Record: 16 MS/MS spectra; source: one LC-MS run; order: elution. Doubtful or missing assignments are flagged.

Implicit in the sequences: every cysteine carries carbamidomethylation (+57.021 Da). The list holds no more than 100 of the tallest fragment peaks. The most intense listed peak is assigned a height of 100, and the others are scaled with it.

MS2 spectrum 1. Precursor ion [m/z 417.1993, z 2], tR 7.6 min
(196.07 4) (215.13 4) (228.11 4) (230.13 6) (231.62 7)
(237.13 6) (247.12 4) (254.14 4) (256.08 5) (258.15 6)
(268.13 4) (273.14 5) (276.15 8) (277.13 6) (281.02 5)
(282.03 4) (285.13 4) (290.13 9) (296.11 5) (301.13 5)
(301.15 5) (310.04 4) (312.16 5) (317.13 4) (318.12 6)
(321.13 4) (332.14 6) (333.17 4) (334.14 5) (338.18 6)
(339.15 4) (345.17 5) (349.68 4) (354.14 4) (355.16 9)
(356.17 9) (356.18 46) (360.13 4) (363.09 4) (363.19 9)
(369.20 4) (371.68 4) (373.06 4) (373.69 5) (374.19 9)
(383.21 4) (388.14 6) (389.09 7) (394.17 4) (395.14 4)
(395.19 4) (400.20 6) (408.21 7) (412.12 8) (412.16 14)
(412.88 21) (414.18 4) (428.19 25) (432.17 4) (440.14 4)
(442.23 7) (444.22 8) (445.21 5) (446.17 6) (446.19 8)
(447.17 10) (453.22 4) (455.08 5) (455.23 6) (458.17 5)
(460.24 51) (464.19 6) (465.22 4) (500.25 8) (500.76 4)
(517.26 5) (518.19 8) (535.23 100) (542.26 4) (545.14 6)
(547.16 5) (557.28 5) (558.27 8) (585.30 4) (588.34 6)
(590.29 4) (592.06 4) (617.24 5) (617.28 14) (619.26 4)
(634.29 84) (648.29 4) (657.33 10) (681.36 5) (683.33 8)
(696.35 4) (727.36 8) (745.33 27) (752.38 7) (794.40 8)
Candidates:
1) AQVAECR (0.55)
2) anything else (0.45)
Observed mass: 832.384 Da
Fragment ions:
- y4, 535.23
- y5, 634.29
- y6-NH3, 745.33
- y5-NH3, 617.28
- y3-NH3, 447.17
- y3, 464.19
- y2-NH3, 318.12
- y3-H2O, 446.17

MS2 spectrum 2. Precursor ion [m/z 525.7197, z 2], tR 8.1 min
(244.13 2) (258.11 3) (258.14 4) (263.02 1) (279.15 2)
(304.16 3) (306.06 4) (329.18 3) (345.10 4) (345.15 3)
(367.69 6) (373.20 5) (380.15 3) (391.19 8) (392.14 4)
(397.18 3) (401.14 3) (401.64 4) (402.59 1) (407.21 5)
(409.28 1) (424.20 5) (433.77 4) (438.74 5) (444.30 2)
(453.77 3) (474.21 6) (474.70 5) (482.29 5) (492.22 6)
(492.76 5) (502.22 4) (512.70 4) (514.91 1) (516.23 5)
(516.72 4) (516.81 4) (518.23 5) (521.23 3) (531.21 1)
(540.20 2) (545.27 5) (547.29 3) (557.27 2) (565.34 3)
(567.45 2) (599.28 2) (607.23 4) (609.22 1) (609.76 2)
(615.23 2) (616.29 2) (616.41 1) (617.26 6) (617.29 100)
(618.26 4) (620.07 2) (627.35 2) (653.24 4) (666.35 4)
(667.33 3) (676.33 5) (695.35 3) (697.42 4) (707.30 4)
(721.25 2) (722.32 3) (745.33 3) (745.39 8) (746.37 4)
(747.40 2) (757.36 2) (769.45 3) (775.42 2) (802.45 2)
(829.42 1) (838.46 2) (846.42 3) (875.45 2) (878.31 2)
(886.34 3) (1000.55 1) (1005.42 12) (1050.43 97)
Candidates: not identified
Observed mass: 1049.425 Da

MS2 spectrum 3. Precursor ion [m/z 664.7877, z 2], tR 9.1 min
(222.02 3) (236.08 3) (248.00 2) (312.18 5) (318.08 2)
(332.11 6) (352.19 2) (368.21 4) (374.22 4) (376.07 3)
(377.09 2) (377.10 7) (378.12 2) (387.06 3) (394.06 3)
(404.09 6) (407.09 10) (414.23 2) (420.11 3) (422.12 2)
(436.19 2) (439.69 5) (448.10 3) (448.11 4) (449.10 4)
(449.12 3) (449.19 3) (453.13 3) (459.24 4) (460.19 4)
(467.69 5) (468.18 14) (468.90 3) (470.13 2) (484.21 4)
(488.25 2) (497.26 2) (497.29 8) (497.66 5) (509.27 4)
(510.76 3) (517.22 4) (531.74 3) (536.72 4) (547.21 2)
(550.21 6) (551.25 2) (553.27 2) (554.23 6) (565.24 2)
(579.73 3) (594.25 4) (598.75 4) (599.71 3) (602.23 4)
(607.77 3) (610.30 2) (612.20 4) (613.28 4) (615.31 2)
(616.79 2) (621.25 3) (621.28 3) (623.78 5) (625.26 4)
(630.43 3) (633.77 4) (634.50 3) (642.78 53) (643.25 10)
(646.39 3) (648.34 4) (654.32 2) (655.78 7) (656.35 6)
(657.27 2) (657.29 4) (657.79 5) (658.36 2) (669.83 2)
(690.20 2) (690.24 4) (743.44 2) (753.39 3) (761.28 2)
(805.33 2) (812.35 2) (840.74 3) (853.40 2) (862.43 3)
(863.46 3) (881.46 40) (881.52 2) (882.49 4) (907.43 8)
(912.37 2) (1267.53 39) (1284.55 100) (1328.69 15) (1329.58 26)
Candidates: not identified
Observed mass: 1327.561 Da

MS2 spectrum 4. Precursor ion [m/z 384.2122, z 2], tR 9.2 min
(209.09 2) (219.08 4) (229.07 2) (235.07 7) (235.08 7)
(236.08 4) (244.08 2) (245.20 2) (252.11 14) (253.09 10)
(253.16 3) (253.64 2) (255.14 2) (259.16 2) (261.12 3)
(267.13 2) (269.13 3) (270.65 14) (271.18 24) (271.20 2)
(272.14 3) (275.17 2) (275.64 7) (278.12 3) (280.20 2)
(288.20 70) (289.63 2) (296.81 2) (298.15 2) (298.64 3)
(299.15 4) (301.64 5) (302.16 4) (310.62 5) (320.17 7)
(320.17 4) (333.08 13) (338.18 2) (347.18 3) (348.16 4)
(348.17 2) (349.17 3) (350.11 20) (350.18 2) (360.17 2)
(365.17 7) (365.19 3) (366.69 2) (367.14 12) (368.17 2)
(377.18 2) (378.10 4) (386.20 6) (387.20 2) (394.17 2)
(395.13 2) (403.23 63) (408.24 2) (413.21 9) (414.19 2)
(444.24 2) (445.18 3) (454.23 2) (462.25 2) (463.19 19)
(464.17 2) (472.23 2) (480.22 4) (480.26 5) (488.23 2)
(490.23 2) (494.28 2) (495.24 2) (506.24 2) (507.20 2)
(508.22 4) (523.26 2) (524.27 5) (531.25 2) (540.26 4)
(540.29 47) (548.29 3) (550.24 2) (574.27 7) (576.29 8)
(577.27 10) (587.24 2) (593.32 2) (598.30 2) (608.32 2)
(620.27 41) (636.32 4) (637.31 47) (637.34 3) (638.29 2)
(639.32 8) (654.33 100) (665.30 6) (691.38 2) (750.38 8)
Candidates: no peptide assigned
Observed mass: 766.410 Da

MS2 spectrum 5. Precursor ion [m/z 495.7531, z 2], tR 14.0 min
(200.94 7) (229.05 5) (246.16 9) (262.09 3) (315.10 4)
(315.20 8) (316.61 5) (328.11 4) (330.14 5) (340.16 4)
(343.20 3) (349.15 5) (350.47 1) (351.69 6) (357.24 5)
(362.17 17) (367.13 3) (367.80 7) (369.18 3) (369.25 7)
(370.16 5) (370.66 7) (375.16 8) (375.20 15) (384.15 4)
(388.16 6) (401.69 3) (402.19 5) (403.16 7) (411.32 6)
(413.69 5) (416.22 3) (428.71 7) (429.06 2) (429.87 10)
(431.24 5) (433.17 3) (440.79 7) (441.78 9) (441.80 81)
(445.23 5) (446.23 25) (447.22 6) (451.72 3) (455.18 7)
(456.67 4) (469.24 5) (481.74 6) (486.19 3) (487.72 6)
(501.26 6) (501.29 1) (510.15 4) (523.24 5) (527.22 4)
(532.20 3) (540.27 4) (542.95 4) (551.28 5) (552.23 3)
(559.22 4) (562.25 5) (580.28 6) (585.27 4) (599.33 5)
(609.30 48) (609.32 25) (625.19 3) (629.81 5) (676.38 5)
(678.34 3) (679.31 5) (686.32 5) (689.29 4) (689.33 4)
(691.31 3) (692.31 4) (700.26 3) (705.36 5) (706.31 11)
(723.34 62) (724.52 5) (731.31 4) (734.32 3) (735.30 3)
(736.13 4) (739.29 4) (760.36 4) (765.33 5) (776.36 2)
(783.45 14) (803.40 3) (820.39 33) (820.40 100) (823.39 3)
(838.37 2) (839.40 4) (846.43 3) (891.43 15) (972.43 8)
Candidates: not identified
Observed mass: 989.492 Da

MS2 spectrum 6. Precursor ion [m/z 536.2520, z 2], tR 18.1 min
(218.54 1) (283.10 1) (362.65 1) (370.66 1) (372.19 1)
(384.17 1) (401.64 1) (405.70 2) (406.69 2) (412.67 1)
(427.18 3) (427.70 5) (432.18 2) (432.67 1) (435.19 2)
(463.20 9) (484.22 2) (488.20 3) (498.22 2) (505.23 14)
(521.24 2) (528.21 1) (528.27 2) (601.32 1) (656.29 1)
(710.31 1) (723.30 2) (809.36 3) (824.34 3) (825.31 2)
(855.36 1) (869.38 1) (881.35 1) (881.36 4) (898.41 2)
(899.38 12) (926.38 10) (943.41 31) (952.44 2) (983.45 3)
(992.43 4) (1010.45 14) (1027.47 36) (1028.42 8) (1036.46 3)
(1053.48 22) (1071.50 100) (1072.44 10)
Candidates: unknown
Observed mass: 1070.489 Da

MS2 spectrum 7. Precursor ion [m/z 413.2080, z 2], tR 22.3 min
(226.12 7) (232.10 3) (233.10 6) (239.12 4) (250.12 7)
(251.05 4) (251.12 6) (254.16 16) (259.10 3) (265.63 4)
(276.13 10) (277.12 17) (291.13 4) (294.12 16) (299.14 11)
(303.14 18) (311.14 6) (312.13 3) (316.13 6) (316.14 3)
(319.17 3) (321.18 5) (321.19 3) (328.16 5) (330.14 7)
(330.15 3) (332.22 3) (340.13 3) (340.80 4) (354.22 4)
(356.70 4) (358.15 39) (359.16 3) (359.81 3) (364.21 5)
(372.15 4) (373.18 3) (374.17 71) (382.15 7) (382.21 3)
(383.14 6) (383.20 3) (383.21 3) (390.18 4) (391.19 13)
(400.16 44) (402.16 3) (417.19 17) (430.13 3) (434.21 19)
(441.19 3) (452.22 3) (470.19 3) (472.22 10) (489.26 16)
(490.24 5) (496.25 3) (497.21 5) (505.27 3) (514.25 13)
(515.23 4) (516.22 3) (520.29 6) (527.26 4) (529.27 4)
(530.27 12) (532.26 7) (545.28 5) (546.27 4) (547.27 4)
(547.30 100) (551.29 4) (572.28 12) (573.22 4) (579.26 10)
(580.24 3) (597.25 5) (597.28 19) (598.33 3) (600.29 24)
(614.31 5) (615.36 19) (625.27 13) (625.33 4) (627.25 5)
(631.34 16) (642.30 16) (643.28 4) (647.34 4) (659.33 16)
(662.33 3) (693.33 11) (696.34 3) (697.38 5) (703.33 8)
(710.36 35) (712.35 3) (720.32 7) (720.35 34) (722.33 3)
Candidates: no peptide assigned
Observed mass: 824.401 Da

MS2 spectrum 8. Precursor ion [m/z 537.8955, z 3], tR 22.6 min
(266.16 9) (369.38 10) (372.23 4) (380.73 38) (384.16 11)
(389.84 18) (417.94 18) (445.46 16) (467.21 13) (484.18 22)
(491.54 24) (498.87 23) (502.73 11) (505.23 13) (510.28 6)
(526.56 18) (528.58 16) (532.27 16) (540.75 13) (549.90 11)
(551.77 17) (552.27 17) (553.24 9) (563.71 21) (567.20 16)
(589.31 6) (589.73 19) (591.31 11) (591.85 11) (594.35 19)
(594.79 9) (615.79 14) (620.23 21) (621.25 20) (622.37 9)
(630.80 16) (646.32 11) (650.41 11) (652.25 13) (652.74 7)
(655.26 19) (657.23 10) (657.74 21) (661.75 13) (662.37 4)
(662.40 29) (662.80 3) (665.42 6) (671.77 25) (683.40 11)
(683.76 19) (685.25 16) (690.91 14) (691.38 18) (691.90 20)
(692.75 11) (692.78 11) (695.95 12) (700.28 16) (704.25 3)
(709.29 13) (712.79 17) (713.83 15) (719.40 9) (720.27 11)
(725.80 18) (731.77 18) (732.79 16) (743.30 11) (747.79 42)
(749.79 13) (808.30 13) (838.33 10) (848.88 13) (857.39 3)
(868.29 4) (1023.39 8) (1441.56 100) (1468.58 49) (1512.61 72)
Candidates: no confident match
Observed mass: 1610.665 Da

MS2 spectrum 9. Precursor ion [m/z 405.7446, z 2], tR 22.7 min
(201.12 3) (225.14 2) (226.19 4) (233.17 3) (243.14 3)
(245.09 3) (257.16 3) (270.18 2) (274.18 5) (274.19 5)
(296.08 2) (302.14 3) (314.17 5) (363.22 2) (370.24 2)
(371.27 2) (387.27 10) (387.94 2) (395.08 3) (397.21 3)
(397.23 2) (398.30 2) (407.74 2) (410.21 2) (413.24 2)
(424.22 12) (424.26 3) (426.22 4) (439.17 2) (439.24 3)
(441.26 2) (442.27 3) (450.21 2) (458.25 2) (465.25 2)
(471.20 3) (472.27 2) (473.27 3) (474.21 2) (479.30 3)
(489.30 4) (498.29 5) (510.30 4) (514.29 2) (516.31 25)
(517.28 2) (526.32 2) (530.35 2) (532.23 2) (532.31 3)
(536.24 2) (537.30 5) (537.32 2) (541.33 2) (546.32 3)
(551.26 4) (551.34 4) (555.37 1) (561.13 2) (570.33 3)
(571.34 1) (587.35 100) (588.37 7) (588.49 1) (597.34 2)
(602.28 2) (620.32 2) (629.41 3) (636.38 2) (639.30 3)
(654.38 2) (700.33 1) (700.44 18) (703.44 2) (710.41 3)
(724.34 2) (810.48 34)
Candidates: no reliable match
Observed mass: 809.475 Da

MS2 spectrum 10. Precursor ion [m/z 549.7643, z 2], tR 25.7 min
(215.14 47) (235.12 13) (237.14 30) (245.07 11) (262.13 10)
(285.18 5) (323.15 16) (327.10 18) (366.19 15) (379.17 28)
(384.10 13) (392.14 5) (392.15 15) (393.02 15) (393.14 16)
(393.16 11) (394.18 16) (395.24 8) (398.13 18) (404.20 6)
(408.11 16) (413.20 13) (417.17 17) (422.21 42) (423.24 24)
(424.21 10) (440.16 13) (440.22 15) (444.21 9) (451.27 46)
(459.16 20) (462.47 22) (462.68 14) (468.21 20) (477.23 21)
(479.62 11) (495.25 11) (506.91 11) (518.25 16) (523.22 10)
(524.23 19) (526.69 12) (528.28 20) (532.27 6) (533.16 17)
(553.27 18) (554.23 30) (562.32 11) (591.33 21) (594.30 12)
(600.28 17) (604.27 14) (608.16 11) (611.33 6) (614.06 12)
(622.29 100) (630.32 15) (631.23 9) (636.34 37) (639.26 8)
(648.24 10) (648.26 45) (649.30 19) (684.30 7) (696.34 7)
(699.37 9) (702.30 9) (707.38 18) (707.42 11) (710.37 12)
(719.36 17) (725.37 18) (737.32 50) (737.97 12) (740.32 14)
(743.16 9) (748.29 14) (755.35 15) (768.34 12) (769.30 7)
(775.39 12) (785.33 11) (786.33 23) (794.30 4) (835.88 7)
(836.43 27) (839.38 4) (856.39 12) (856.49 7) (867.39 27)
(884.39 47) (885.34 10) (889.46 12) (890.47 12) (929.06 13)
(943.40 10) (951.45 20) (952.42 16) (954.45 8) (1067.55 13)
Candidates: unknown
Observed mass: 1097.514 Da

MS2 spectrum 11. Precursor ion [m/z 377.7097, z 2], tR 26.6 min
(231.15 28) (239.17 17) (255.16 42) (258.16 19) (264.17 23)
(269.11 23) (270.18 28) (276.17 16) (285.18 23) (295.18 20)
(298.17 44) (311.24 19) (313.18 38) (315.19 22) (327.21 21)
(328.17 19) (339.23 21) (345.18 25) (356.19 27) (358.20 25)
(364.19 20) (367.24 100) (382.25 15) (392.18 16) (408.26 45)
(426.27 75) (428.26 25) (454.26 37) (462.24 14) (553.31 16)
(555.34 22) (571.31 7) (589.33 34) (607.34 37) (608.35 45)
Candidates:
1) FIGGLFT (0.45)
2) anything else (0.55)
Observed mass: 753.405 Da
Fragment ions:
- y6, 607.34
- y6-H2O, 589.33

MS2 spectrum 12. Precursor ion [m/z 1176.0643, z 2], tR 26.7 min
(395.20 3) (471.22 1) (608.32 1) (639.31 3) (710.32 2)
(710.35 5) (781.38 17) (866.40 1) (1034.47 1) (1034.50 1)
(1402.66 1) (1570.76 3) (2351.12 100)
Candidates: unknown
Observed mass: 2350.114 Da

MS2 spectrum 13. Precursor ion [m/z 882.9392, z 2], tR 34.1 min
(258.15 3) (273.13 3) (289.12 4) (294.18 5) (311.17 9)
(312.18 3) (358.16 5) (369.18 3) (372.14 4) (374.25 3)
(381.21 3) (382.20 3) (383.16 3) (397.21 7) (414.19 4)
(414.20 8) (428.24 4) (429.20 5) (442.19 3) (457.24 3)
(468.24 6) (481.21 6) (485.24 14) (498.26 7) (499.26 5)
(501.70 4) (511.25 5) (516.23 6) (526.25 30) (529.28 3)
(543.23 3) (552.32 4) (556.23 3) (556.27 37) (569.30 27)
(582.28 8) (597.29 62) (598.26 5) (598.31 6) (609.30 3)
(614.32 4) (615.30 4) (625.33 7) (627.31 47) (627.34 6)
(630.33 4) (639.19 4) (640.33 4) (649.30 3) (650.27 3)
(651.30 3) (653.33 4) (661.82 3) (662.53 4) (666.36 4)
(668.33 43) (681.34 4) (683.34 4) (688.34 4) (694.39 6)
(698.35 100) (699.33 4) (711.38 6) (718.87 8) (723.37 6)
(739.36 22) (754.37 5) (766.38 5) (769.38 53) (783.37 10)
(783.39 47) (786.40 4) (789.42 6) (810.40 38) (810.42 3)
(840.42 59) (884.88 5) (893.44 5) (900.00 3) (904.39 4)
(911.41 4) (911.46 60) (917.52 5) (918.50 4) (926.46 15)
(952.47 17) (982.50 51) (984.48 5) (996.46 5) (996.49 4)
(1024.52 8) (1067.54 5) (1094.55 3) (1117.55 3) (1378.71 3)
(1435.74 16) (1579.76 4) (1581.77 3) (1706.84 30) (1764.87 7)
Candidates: no confident match
Observed mass: 1763.864 Da

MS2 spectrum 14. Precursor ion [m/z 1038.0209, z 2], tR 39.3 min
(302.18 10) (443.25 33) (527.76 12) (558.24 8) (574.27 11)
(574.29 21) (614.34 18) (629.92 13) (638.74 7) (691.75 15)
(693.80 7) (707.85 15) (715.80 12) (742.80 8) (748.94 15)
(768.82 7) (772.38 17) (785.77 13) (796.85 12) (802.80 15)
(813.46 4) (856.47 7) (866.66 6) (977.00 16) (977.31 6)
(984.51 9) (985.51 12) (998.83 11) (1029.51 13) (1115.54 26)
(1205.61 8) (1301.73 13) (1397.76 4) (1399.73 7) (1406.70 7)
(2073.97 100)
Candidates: no reliable match
Observed mass: 2074.027 Da

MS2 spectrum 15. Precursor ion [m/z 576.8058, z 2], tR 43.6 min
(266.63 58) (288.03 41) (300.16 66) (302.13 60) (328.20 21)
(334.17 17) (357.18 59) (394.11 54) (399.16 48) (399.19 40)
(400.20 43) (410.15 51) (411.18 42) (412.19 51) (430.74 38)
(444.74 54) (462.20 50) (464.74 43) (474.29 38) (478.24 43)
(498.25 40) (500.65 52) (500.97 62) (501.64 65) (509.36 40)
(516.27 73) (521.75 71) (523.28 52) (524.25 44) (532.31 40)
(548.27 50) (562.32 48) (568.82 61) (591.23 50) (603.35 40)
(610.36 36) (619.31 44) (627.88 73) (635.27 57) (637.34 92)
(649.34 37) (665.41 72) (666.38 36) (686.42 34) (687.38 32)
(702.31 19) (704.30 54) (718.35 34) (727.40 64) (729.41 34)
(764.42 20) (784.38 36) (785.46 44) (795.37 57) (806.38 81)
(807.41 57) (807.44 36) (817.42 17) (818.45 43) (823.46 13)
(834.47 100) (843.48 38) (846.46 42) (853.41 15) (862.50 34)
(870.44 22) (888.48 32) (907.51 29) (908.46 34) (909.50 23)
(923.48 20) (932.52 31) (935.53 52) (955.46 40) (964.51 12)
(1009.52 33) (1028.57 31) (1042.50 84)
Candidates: no confident match
Observed mass: 1151.597 Da

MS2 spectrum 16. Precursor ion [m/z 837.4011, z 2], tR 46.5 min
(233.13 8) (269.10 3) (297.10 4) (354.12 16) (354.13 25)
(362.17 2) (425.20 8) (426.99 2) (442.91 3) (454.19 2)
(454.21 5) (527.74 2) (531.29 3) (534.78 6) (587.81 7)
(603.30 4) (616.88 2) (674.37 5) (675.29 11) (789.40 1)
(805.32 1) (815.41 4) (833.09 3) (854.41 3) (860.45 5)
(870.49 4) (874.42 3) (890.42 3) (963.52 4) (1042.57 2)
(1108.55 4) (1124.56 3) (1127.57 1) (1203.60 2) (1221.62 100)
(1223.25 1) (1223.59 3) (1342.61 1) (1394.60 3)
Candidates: unknown
Observed mass: 1672.788 Da

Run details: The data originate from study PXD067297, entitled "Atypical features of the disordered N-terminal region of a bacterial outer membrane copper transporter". In terms of species, the sample is from Caulobacter vibrioides NA1000. The sample: strain: NA1000; medium: PYE. Digestion enzyme: trypsin. Mass spectrometer: timsTOF Pro.